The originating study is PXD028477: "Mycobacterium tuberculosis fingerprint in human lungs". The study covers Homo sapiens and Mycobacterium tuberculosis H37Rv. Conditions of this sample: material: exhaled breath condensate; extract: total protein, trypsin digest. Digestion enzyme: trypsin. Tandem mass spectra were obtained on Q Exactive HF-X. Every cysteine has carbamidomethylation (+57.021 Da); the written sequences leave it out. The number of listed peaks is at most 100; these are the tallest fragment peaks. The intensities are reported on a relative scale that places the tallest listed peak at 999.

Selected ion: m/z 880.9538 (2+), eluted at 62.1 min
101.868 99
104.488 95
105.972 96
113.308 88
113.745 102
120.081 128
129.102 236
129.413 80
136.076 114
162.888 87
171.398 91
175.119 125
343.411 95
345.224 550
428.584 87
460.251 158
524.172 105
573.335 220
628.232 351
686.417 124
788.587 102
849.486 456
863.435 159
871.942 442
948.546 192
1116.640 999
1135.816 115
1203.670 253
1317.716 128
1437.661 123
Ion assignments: y1 +R = 175.119; y3 +GL = 345.224; y4 +D = 460.251; y5 +L = 573.335; y6 +L = 686.417; y7 +Y = 849.486; y8 +V = 948.546; y10 +PA = 1116.640; y11 +S = 1203.670; y12 +N = 1317.716; b7-NH3 = 628.232; precursor-H2O++ = 871.942; immonium Y = 136.076
Suggested sequence: QSGGNNSPAVYLLDGLR
Probability correct: 99%
Chemical formula: C75H121N23O26
Calculated mass: 1759.8853 Da
Error: +4.4 ppm
Share of listed intensity explained: 69%
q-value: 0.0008
Species: Mycobacterium tuberculosis